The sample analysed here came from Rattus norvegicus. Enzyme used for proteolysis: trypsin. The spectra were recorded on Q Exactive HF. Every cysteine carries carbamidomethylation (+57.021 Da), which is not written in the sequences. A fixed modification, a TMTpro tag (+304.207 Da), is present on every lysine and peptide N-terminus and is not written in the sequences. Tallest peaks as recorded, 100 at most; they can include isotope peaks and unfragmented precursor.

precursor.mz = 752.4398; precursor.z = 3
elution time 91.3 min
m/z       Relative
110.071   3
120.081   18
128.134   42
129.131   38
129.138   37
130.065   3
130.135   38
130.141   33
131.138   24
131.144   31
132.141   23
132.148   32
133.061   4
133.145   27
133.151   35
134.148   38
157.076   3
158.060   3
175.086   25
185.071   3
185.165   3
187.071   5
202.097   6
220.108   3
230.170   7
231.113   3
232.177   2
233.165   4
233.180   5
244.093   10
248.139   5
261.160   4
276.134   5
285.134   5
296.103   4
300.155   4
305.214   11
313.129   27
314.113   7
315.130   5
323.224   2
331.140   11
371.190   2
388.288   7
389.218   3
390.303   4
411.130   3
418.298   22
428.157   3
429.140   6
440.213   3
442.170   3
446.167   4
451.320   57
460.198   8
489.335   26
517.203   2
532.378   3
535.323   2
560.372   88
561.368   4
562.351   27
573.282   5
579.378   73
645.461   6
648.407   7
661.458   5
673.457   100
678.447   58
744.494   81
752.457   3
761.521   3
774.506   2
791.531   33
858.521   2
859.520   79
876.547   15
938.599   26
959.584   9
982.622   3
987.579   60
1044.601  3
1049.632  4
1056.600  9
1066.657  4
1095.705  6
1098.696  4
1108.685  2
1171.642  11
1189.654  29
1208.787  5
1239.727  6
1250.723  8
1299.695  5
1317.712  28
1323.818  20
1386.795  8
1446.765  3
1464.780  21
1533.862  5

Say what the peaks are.
673.457 [b4], 560.372 [b3], 744.494 [b5], 859.520 [b6], 579.378 [y2], 987.579 [b7], 678.447 [y3], 451.320 [y1], 128.134 [reporter ion], 130.135 [reporter ion], 129.131 [reporter ion], 134.148 [reporter ion], 129.138 [reporter ion], 133.151 [reporter ion], 130.141 [reporter ion], 791.531 [y4], 132.148 [reporter ion], 131.144 [reporter ion], 1189.654 [b8], 1317.712 [b9], 562.351 [y2-NH3], 133.145 [reporter ion], 938.599 [y5], 489.335 [b2], 131.138 [reporter ion], 132.141 [reporter ion], 418.298 [b1], 1464.780 [b10], 120.081 [imm(F)], 1171.642 [b8-H2O], 305.214 [whole tag], 331.140 [internal QW[+15.9949]], 244.093 [internal DQ], 959.584 [a7], 645.461 [a4], 187.071 [internal AD], 1299.695 [b9-H2O], 276.134 [internal QF], 248.139 [internal QF-CO], 315.130 [internal ADQ], 261.160 [internal FL], 233.165 [internal FL-CO], 390.303 [a1], 300.155 [internal LAD], 446.167 [internal DQW[+15.9949]], 1066.657 [y6], 1049.632 [y6-NH3], 561.368 [y2-H2O], 532.378 [a3], 1446.765 [b10-H2O], 389.218 [internal QFL], 371.190 [internal ALAD], 774.506 [y4-NH3], 517.203 [internal ADQW[+15.9949]]

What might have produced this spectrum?
LAALADQW[+15.9949]QFLVQK (prob. 90%)

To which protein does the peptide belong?
Spectrin alpha chain, non-erythrocytic 1 (Sptan1, P16086), residues 1633 to 1646 (other genes whose proteins hold it: 2).

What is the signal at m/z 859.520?
The ion observed at m/z 859.520 is b6. It represents the first 6 residues (LAALAD), charge 1+.

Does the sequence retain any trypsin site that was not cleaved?
Zero.